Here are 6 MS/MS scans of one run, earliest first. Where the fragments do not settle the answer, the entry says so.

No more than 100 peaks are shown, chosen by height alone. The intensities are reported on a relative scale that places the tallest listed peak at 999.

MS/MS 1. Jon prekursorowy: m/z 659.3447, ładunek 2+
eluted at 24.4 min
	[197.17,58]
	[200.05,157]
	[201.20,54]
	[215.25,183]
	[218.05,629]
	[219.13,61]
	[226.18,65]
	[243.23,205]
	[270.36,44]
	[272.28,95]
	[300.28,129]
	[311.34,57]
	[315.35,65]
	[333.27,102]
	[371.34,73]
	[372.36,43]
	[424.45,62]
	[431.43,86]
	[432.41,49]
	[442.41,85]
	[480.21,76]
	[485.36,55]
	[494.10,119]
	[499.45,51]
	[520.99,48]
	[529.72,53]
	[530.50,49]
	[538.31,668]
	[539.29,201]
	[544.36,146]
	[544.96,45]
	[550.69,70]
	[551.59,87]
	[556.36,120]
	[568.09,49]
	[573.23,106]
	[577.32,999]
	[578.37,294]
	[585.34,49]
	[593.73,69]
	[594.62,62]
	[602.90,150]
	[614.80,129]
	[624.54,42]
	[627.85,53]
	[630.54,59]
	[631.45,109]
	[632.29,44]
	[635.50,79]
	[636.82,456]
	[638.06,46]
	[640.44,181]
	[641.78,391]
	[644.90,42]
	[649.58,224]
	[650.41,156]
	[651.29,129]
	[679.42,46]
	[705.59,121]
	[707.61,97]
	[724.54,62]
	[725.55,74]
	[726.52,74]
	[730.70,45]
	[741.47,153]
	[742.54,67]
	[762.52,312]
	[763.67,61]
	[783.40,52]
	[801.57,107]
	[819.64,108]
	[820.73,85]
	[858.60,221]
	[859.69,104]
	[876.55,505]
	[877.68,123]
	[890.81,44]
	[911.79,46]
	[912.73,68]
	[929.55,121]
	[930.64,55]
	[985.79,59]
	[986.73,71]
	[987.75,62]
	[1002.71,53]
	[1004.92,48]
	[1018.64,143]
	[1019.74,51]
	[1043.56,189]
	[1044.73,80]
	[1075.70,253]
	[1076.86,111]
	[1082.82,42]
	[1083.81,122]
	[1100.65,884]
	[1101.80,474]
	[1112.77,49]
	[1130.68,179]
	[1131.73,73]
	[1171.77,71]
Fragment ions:
218.05: y2 +AK
333.27: y3 +D
480.21: y4 +F
577.32: y5 +P
762.52: y6 +K(+57.02)
876.55: y7 +N
1075.70: y9 +AQ
602.90: y10++ +E
243.23: b2 +IE
442.41: b4 +AQ
556.36: b5 +N
741.47: b6 +K(+57.02)
1100.65: b9 +PFD
1171.77: b10 +A
315.35: y3-H2O
424.45: b4-H2O
724.54: b6-NH3
215.25: a2
538.31: b5-H2O or y9++
578.37: y5 iso1
742.54: b6 iso1
763.67: y6 iso1
877.68: y7 iso1
1076.86: y9 iso1
1101.80: b9 iso1
Top hit: IEAQNK(+57.02)PFDAK
P(correct): 75%
Alternative assignments: n/a

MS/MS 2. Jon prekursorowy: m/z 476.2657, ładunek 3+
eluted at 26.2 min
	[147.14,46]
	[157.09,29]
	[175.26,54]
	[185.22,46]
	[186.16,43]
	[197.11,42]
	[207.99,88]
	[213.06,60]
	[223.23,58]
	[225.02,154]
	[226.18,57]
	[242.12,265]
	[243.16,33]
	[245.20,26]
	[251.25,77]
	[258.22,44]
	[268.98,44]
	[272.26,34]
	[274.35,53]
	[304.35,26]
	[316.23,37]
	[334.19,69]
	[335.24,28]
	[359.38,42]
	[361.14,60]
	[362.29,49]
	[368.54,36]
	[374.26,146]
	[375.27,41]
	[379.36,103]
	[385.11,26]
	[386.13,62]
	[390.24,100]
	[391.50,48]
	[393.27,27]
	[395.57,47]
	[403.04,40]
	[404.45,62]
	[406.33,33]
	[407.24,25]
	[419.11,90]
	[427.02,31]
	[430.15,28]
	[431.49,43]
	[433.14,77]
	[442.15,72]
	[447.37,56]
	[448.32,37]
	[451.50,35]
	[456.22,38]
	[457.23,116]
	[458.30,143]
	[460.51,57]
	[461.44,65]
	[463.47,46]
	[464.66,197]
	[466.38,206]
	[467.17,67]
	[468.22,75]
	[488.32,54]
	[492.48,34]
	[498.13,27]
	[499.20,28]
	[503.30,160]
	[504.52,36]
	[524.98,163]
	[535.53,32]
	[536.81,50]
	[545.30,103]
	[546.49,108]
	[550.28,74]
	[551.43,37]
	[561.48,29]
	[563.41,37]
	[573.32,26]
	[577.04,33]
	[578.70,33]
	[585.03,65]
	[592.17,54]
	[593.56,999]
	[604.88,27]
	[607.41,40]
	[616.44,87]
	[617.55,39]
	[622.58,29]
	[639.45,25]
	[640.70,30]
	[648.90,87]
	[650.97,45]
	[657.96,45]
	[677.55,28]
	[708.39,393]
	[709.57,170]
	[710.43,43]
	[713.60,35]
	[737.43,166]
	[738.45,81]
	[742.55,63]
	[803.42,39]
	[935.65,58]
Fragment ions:
147.14: y1 +K
550.28: y4 +FQQ
524.98: y8++
593.56: y9++ +H
242.12: b2 +LQ
379.36: b3 +H
563.41: b5 +LA
225.02: b2-NH3
545.30: b5-H2O
Top hit: LQHLAEK(+57.02)FQQK
P(correct): 50%
Alternative assignments: LQHLAE(+57.02)KFQQK (confidence 20%)
The doubt is over which residue is modified.

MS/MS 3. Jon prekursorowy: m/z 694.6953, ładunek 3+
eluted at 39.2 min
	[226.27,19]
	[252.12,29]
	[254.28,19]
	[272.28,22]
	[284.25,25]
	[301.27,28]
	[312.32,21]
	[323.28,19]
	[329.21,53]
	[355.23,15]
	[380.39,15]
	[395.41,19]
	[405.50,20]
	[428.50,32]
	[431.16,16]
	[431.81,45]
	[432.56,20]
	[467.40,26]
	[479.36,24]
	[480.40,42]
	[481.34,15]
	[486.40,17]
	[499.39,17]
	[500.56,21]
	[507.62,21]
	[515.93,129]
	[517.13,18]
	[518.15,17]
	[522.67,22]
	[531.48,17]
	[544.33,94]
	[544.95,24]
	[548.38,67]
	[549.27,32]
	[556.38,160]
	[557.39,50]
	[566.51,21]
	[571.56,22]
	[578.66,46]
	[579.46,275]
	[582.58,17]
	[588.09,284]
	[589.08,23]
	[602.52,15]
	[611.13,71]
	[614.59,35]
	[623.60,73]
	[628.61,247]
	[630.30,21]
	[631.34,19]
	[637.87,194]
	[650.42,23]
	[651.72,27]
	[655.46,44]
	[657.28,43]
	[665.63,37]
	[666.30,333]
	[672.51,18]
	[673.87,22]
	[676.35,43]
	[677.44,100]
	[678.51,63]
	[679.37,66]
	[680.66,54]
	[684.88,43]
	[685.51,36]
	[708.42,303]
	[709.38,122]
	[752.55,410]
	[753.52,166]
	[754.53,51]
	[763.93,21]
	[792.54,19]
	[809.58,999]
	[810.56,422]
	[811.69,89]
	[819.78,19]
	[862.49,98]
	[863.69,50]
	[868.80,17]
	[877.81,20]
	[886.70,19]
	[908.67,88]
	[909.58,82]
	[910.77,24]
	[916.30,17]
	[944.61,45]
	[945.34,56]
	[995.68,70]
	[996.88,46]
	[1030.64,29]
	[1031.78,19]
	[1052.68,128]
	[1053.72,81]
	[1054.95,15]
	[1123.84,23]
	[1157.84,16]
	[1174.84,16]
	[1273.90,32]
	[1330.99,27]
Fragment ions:
272.28: y2 +PR
329.21: y3 +G
428.50: y4 +V
556.38: y6 +GA
655.46: y7 +V
752.55: y8 +P
809.58: y9 +G
908.67: y10 +V
995.68: y11 +S
1052.68: y12 +G
1123.84: y13 +A
944.61: y21++
252.12: b2 +(+57.02)-HG
708.42: b6
862.49: b8 +PG
431.81: b8++
480.40: b9++ +P
1030.64: b10 +A
515.93: b10++
544.33: b11++ +G
588.09: b12++ +S
666.30: b14++ +VG
763.93: b16++ +PV
628.61: b13-H2O++
557.39: y6 iso1
709.38: b6 iso1
753.52: y8 iso1
810.56: y9 iso1
996.88: y11 iso1
1031.78: b10 iso1
1053.72: y12 iso1
Top hit: (+57.02)-HGNRGEPGPAGSVGPVGAVGPR
P(correct): 60%
Alternative assignments: H(+57.02)GNRGEPGPAGSVGPVGAVGPR (confidence 25%)
The doubt is over which residue is modified.

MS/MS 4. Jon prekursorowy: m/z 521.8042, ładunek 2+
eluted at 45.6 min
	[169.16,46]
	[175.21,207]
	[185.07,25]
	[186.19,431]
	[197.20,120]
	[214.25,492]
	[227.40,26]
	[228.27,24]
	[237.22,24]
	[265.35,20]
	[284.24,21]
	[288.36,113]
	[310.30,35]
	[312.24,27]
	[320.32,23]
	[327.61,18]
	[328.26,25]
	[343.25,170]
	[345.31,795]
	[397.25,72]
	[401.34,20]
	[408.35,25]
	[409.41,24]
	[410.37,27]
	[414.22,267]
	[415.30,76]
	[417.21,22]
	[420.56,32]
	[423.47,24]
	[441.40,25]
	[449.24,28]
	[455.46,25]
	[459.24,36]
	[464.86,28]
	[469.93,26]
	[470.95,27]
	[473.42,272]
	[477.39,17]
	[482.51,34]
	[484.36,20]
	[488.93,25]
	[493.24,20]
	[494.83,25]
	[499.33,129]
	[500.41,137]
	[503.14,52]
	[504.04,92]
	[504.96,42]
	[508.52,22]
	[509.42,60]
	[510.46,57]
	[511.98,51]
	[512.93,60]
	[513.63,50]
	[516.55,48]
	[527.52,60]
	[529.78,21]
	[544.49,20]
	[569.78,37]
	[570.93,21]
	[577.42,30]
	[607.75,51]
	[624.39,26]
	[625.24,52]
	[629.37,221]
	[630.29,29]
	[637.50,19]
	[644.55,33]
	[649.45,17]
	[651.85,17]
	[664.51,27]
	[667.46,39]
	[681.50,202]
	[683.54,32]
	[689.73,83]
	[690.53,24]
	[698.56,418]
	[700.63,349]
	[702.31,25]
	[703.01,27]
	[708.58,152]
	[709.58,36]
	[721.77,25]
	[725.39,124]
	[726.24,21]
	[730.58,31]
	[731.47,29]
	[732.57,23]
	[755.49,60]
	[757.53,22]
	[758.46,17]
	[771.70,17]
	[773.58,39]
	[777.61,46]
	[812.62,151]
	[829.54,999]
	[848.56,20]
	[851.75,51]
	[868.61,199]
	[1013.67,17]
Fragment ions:
175.21: y1 +R
288.36: y2 +L
345.31: y3 +G
629.37: y5 +IK(+43.01)
700.63: y6 +A
829.54: y7 +E
214.25: b2 +NV
343.25: b3 +E
414.22: b4 +A
698.56: b6 +IK(+43.01)
755.49: b7 +G
868.61: b8 +L
328.26: y3-NH3
683.54: y6-NH3
812.62: y7-NH3
197.20: b2-NH3
397.25: b4-NH3
509.42: b5-H2O
681.50: b6-NH3
186.19: a2
499.33: y4-NH3 or a5
630.29: y5 iso1
Top hit: NVEAIK(+43.01)GLR
P(correct): 90%
Alternative assignments: n/a
Matched intensity: 64%; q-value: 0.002

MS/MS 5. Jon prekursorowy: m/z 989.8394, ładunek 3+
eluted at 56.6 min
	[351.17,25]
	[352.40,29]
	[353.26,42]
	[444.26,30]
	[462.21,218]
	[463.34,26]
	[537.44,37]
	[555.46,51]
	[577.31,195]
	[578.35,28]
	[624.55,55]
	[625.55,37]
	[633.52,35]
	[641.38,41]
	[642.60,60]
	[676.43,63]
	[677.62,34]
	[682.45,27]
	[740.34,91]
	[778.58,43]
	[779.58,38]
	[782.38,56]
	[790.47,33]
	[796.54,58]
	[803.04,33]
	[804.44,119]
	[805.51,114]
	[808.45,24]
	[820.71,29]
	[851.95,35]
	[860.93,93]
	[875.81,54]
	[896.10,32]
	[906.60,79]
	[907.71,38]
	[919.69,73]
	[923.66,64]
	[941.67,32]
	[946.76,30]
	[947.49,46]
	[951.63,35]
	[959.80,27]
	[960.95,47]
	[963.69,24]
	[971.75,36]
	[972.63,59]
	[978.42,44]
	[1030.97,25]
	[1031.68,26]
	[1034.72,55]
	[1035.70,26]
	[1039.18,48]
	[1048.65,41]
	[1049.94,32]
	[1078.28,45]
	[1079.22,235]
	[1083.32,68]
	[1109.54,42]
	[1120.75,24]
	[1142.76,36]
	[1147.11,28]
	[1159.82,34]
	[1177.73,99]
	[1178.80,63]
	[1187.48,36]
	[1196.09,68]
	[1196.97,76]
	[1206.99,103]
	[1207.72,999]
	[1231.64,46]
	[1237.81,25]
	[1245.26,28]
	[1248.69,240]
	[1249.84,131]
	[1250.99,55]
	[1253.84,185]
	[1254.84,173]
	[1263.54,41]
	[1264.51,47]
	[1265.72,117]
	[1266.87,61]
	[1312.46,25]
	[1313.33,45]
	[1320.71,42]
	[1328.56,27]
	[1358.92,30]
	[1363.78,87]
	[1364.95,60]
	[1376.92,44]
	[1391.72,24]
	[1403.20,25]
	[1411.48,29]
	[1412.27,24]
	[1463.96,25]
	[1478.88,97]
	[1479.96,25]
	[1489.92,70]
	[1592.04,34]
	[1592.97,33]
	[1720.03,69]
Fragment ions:
462.21: y4
577.31: y5 +N(+0.98)
676.43: y6 +V
804.44: y7 +K
919.69: y8 +D
1048.65: y9 +E
1177.73: y10 +E
1376.92: y12 +QA
1489.92: y13 +L
803.04: y14++ +D
641.38: b6
778.58: b7 +H
906.60: b8 +Q
1034.72: b9 +Q
1363.78: b12 +TLD
1478.88: b13 +D
740.34: b13++
1592.04: b14 +L
796.54: b14++
896.10: b16++ +QA
1253.84: b22++
1248.69: y11 or b11
463.34: y4 iso1
578.35: y5 iso1
677.62: y6 iso1
907.71: b8 iso1
1035.70: b9 iso1
1178.80: y10 iso1
1364.95: b12 iso1
1479.96: b13 iso1
1592.97: b14 iso1
Top hit: KALQEAHQQTLDDLQAEEDKVN(+0.98)TLTK
P(correct): 98%
Alternative assignments: n/a
Matched intensity: 35%; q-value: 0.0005

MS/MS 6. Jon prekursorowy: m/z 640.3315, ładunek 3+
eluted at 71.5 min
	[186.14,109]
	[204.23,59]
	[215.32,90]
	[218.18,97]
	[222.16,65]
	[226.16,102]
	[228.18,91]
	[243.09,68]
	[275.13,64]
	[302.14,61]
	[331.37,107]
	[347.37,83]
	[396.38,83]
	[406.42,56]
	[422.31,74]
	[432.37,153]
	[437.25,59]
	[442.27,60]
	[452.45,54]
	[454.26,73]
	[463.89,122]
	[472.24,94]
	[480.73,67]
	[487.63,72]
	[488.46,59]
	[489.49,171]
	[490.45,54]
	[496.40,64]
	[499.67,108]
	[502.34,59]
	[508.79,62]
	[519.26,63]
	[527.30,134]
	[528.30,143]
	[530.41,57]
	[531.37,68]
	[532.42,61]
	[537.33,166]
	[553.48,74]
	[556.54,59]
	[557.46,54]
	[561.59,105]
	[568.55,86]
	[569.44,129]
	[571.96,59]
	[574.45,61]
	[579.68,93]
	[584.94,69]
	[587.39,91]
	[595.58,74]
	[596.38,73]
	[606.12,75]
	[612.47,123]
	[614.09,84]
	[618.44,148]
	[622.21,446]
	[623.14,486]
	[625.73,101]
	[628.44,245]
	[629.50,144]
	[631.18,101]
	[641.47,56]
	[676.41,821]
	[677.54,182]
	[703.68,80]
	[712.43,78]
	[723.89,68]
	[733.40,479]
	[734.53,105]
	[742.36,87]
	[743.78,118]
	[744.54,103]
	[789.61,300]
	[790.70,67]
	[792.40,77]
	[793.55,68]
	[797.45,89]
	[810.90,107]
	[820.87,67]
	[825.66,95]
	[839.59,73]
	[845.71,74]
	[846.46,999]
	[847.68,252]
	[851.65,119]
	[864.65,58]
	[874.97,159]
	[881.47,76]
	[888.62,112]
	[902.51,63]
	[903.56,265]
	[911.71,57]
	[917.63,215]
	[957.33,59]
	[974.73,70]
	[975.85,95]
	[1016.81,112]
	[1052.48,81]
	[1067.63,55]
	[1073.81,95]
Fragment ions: none made
Top hit: no reliable match

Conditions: The specimen is from Mus musculus. Proteomic study of mouse soleus muscle under altered gravity (spaceflight, hypergravity and hindlimb unloading) to find gravity-responsive proteins linked to muscle and bone loss. Muscles from male C57BL/6J mice were analysed against matched controls, and soluble and insoluble protein fractions appear to have been measured separately. The sample was digested using trypsin. Spectra were acquired by CID fragmentation; the instrument was LTQ Orbitrap Elite. Fragment m/z values are accurate only to about 0.5.